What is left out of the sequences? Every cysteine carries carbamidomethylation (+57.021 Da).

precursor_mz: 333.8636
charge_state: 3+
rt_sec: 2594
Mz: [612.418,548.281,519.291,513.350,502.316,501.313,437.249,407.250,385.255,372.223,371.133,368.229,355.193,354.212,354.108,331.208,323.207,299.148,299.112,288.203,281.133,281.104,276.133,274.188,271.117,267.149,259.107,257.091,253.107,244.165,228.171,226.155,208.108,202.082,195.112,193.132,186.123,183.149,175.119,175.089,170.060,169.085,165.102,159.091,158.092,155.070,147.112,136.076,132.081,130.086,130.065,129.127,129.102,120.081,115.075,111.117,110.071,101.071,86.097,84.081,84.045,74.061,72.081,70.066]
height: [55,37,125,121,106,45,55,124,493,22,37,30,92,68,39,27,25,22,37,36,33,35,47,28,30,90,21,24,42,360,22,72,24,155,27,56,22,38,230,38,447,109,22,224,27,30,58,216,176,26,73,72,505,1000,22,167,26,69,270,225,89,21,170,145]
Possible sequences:
* WSNVKPIR: almost certain
Modified residues: none; Monoisotopic mass: 998.5661 Da; Bond coverage: 6 of 7; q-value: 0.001; Source protein: Integrin alpha-6 (Itga6, Q61739); Protein positions: 361-368; Protein's organism: Mus musculus; Measured neutral mass: 998.569 Da
Annotation:
- 385.26: y(3)+
- 86.10: imm L/I
- 175.12: y(1)+
- 84.08: imm K-NH3
- 159.09: imm W
- 72.08: imm V
- 70.07: imm P
- 407.25: y(7)++
- 513.35: y(4)+
- 193.13: y(3)++
- 612.42: y(5)+
- 371.13: b(3)-NH3+
- 288.20: y(2)+
- 368.23: y(3)-NH3+
- 158.09: y(1)-NH3+

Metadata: Sample from Mus musculus. Experimental condition: strain: Pkd1 flox/flox; Pax8rtTA; TetOCre; material: primary kidney cell culture; extract: anti-Anks3 immunoprecipitate, 75 kDa gel band. The proteins were cleaved with trypsin. MS/MS acquired on Q Exactive Plus.